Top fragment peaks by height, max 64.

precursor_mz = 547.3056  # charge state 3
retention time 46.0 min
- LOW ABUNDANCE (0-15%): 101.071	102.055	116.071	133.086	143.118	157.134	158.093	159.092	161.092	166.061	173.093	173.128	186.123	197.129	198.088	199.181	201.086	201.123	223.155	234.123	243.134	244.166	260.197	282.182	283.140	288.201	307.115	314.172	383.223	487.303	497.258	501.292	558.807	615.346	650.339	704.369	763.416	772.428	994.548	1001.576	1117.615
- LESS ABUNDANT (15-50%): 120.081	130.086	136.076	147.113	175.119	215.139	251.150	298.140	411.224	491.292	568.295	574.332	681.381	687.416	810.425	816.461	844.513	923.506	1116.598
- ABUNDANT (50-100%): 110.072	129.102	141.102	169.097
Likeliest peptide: PAEILN[Deamidated]GKEISAQIR (0.99)
Chemical formula: C71H122N20O24
Theoretical neutral mass: 1638.8941 Da
Cleavages seen: 11 of 14
Protein: C-1-tetrahydrofolate synthase, cytoplasmic (MTHFD1, P11586)
Location: 3-17
Protein's organism: Homo sapiens
Precursor neutral mass: 1638.895 Da
Stretches of unproven order: P1-A2, G7-K8, A12-Q13
Peaks accounted for: 101.071 (Imm-Q), 102.055 (Imm-E), 141.102 (a2+), 158.093 (y1-NH3+), 169.097 (b2+), 175.119 (y1+), 288.201 (y2+), 298.140 (b3+), 314.172 (internal AEI), 411.224 (b4+), 487.303 (y4+), 501.292 (y9++), 558.807 (y10++), 574.332 (y5+), 615.346 (y11++), 687.416 (y6+), 763.416 (y14-NH3++), 816.461 (y7+), 1001.576 (y9+), 1116.598 (y10+)

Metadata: Organism(s): Homo sapiens. The sample: material: liver tissue; method: LC-MS/MS, Q Exactive HF. Fragmentation technique: HCD.